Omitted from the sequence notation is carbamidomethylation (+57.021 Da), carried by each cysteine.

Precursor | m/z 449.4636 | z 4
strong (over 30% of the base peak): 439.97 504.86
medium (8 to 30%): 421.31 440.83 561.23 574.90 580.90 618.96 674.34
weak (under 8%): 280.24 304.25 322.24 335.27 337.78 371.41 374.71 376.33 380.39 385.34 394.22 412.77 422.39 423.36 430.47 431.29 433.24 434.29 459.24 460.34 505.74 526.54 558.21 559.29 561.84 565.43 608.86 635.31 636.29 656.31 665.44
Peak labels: 439.97 [y(7)²⁺] | 561.23 [y(9)²⁺ +LE]
Peptide matches: {"M(ox)ITLLSLEDEEEDNK": 0.40, "MATQSHTYSNLLDDAK": 0.30}
More than one peptide fits the precursor and some of the fragments.
Measured neutral mass: 1793.825 Da

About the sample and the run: Sample source (organism): Magallana gigas. Sample conditions: material: gill mitochondria; extract: phosphoprotein-enriched mitochondrial proteins. Proteins were proteolysed with trypsin. The fragment scans are low resolution (about ±0.5 m/z).